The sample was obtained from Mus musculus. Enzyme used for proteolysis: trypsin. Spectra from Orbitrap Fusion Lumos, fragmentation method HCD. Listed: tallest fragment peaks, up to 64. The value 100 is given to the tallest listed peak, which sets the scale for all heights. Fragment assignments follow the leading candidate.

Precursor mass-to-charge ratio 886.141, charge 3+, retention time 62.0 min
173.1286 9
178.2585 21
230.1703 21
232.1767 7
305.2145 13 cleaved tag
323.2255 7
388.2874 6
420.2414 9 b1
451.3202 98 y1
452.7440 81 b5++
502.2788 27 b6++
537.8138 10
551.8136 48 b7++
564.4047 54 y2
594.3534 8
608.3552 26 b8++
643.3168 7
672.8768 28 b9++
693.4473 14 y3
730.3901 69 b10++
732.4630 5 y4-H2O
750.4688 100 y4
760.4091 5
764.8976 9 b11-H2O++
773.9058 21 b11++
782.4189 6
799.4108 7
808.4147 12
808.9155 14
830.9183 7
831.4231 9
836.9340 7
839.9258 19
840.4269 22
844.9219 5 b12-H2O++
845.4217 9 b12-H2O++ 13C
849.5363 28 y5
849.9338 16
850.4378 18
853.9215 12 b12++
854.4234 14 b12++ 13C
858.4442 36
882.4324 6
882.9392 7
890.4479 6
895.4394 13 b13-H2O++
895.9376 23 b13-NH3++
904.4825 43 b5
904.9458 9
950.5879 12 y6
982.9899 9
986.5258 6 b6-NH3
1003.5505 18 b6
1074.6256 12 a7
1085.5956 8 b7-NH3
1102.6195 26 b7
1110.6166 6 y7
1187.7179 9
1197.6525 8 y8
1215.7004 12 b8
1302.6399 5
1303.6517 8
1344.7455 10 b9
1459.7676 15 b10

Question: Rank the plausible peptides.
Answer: [TMTpro]-DRNVDVVLEDSC[Carbamidomethyl]TVGEIK[TMTpro]
Reliability: 0.99

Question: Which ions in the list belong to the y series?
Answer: y1, y2, y3, y4, y5, y6, y7 and y8.

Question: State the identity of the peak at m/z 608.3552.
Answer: m/z 608.3552 is b8++: the first 8 residues (DRNVDVVL), charge 2+.

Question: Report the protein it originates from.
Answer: FAS-associated factor 1 (Faf1, P54731), residues 108 to 125.